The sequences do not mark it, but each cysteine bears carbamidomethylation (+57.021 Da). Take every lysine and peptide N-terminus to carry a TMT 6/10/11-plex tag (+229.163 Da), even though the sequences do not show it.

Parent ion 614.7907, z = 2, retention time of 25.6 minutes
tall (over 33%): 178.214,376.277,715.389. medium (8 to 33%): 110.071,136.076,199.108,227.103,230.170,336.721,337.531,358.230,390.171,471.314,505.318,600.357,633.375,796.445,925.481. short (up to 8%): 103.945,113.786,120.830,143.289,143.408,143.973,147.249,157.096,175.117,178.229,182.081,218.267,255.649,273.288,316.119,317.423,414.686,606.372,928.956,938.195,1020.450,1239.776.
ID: QLEDM[Oxidation]NAY
Estimated confidence: high
Molecular formula: C49[13C]4H82N11[15N]O19S
Backbone bonds with an ion: 5 of 7
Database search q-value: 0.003
From protein: Myosin-binding protein C, slow-type (Mybpc1, A0A571BEN1)
Location: 334-341
Species: Mus musculus
Neutral mass: 1227.567 Da
Cleavage: one end was not made by the enzyme
Stretches of unproven order: M5-A7
Matched peaks: 715.39 = b4 | 136.08 = immonium Y | 230.17 = intact tag | 358.23 = b1 | 600.36 = b3 | 471.31 = b2 | 182.08 = y1

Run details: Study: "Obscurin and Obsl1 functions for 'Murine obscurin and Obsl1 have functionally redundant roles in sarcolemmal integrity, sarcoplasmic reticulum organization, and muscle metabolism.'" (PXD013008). Organism(s): Mus musculus. Sample details: run type: fraction series; material: tibialis anterior muscle. Cleavage enzyme: trypsin. The mass spectrometer used was LTQ Orbitrap Elite, with HCD as the fragmentation method.